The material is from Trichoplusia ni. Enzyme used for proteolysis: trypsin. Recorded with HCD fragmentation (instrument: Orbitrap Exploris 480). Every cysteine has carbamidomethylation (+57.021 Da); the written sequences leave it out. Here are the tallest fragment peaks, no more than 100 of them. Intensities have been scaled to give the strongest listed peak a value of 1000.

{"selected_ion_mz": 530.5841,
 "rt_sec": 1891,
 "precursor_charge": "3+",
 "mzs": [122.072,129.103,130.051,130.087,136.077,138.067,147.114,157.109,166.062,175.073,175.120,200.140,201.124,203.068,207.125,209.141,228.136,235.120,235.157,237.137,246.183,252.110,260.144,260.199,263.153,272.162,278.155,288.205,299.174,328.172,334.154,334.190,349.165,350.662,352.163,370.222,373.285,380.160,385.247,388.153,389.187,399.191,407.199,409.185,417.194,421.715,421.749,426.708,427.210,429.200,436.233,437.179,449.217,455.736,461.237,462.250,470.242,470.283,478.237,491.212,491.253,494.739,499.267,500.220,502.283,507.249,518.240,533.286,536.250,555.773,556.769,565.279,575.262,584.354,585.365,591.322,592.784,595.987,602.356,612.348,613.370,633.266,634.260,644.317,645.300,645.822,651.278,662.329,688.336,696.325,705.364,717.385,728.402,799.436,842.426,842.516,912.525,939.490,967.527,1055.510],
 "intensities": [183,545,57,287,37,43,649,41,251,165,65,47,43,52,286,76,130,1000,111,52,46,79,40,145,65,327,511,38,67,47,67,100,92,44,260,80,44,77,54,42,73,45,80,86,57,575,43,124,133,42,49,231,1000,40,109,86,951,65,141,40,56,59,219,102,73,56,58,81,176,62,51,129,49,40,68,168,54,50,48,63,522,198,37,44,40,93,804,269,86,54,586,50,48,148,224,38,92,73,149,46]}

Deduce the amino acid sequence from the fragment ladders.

The neutral mass of the precursor (m/z 530.5841, 3+) is 1588.730 Da.

y ions: C-terminus first, starting mass water plus a proton (19.018):
y1 147.114: +128.096 = K
y2 278.155: +131.041 = M
y3 407.199: +129.044 = E
y4 478.237: +71.038 = A
y5 591.322: +113.085 = L/I
y6 705.364: +114.042 = N
y7 842.426: +137.062 = H
What is left from the last y ion to MH+: 747.31 = residues left unassigned

b ladder, starting at 1.007 for a proton, read from the N-terminus:
b2 203.068: +202.061 = a mass that would fit A + M, or D + S
b4 437.179: +234.111 = a mass that would fit A + Y, or F + S, or H + P
b5 536.250: +99.071 = V
b6 651.278: +115.028 = D

The complement of y 842.426 lies 97.04 from b 651.278: P

Reading, N- to C-terminus: {202.061}{234.111}VDPHNLAEMK (unresolved stretches are given as masses). L = Leu or Ile.

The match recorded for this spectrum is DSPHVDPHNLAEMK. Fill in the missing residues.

- DS: calculated 202.059, observed 202.061
- PH: calculated 234.112, observed 234.111
The peptide's calculated mass is 1588.730 Da.

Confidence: 0.99
Peaks accounted for: 129.103 = y1-H2O, 130.087 = y1-NH3, 147.114 = y1, 175.073 = a2, 200.140 = int(NL-CO), 203.068 = b2, 207.125 = int(PH-CO), 209.141 = int(HV-CO), 228.136 = int(NL), 235.120 = int(PH), 237.137 = int(HV), 252.110 = int(HN), 260.144 = y2-H2O, 278.155 = y2, 299.174 = int(NLA), 334.190 = int(PHV), 349.165 = int(PHN), 352.163 = int(HVD), 389.187 = y3-H2O, 407.199 = y3, 409.185 = a4, 421.715 = y7 2+, 436.233 = int(HNLA), 437.179 = b4, 449.217 = int(PHVD), 461.237 = y8-H2O 2+, 462.250 = int(PHNL), 470.242 = y8 2+, 478.237 = y4, 491.212 = b9-H2O 2+, 500.220 = b9 2+, 518.240 = b5-H2O, 533.286 = int(PHNLA), 536.250 = b5, 556.769 = b10 2+, 591.322 = y5, 633.266 = b6-H2O, 645.822 = y11 2+, 651.278 = b6, 662.329 = int(PHNLAE), 688.336 = y6-NH3, 705.364 = y6, 842.426 = y7